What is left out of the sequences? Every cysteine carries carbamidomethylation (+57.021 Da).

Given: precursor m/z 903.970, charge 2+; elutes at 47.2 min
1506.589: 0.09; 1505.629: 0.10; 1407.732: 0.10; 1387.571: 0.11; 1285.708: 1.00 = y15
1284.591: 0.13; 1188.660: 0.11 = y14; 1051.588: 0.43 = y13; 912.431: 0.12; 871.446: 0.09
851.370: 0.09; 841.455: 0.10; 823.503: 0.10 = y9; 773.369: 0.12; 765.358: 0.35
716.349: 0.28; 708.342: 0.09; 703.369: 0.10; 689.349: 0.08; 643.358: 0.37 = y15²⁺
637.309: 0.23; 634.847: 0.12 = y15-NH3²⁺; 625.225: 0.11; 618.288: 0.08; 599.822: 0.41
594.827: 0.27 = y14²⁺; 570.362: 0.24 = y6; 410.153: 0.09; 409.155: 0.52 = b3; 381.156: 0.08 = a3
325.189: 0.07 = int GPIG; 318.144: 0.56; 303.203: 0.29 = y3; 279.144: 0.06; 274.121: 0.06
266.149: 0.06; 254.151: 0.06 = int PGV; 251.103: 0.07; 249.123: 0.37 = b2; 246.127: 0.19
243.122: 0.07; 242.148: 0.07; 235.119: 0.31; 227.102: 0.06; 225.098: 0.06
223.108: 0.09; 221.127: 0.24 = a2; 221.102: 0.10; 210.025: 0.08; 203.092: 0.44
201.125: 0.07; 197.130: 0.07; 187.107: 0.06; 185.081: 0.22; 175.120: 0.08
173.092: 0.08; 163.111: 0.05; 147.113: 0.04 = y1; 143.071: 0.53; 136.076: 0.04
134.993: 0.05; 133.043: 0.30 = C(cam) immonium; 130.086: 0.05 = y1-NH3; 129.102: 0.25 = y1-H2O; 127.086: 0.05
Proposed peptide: TFCIPHGGGGPGVGPIGVK
Estimated confidence: 0.99
PTMs: only the fixed ones
Elemental formula: C81H127N23O22S
Share of listed intensity explained: 43%
Backbone bonds with an ion: 9 of 18
Stretches of unproven order: T1-F2, P11-V13, G14-I16, G17-V18

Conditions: Peptides were generated by digestion with trypsin. MS/MS on Q Exactive HF, fragmentation by HCD.